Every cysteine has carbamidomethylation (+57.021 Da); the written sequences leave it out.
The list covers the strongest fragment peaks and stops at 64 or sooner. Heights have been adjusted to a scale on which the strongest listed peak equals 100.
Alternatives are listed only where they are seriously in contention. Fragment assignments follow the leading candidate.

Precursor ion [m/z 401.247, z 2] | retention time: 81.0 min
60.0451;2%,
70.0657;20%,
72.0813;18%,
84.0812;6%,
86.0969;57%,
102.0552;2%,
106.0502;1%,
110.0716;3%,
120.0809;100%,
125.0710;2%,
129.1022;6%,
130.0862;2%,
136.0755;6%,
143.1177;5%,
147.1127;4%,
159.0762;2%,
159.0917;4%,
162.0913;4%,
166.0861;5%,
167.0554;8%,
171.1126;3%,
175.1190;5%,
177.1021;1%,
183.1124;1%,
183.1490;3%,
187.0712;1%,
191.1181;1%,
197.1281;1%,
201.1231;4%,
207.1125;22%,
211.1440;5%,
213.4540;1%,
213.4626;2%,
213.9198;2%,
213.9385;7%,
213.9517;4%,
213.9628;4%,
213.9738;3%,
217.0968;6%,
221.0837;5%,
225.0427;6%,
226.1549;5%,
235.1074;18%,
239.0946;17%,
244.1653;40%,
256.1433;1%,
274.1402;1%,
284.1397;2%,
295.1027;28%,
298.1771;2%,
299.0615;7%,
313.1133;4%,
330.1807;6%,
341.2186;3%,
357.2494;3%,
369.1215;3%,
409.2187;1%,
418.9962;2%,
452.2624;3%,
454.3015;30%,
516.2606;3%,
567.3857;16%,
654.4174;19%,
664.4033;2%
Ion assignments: 60.0451 [imm(S)]; 70.0657 [imm(P)]; 84.0812 [imm(K-NH3)]; 86.0969 [imm(L/I)]; 120.0809 [imm(F)]; 129.1022 [y1-H2O]; 130.0862 [y1-NH3]; 147.1127 [y1]; 183.1124 [int(SL-H2O)]; 183.1490 [int(LP-CO)]; 201.1231 [int(SL)]; 207.1125 [a2]; 211.1440 [int(LP)]; 217.0968 [b2-H2O]; 226.1549 [y2-H2O]; 235.1074 [b2]; 244.1653 [y2]; 298.1771 [int(SLP)]; 330.1807 [b3-H2O]; 357.2494 [y3]; 454.3015 [y4]; 567.3857 [y5]; 654.4174 [y6]
Sequence: FSLPLPK (0.99)
Chemical formula: C40H64N8O9 | Calculated monoisotopic mass: 800.4796 Da | Bonds covered: 6 of 6 | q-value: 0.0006 | From protein: Nit protein 1 (CNAG_03924, J9VLI0) | Location: 98-104 | Taxon: Cryptococcus neoformans | Observed mass: 800.479 Da | Order taken from the database: none

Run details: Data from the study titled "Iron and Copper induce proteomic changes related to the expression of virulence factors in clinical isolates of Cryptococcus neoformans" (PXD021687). organism=Cryptococcus neoformans VNI. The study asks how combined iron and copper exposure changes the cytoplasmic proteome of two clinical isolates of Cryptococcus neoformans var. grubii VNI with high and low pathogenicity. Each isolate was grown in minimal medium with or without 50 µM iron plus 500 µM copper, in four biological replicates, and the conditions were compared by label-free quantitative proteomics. The digesting enzyme was trypsin. Recorded on Q Exactive HF.